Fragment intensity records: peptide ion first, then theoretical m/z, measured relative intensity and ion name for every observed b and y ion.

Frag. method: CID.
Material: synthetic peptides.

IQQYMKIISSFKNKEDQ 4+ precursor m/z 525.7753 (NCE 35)
242.150 7 b2+
370.208 1 b3+
381.193 1 y6++
436.898 2 y11+++
453.249 2 b7++
454.727 2 y7++
479.596 4 y12+++
489.939 1 b12+++
509.791 4 b8++
533.272 2 b4+
541.759 8 y9++
577.631 4 y14+++
596.823 1 b10++
598.301 12 y10++
620.317 100 y15+++
633.284 5 y5+
652.008 18 b16+++
654.843 10 y11++
663.003 94 y16+++
718.891 4 y12++
761.379 1 y6+
784.411 3 y13++
792.407 2 b6+
865.943 4 y14++
905.491 2 b7+

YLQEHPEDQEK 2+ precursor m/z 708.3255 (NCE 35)
276.155 2 y2+
277.155 4 b2+
404.214 9 y3+
405.213 8 b3+
441.701 3 y7++
506.722 2 b8++
519.241 10 y4+
534.256 6 b4+
570.751 9 b9++
626.794 18 y10++
635.273 2 b10++
648.284 4 y5+
671.315 48 b5+
745.336 100 y6+
882.395 37 y7+
897.410 7 b7+
1011.438 22 y8+
1012.437 31 b8+
1139.496 8 y9+
1140.496 9 b9+
1269.538 12 b10+

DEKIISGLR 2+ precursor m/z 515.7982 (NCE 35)
175.119 6 y1+
245.077 3 b2+
288.203 4 y2+
300.174 2 b5++
343.690 2 b6++
345.224 14 y3+
372.200 3 b7++
373.172 9 b3+
393.763 45 y7++
432.257 36 y4+
458.285 49 y8++
486.256 35 b4+
545.341 100 y5+
599.340 9 b5+
658.425 79 y6+
686.372 7 b6+
743.393 13 b7+
786.520 9 y7+
856.477 4 b8+

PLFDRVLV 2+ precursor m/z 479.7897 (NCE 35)
211.144 25 b2+
231.170 4 y2+
315.174 4 b5++
358.213 4 b3+
364.708 22 b6++
421.250 83 b7++
473.239 4 b4+
486.340 4 y4+
601.367 13 y5+
629.341 4 b5+
728.409 15 b6+
748.435 100 y6+
841.493 11 b7+
861.519 10 y7+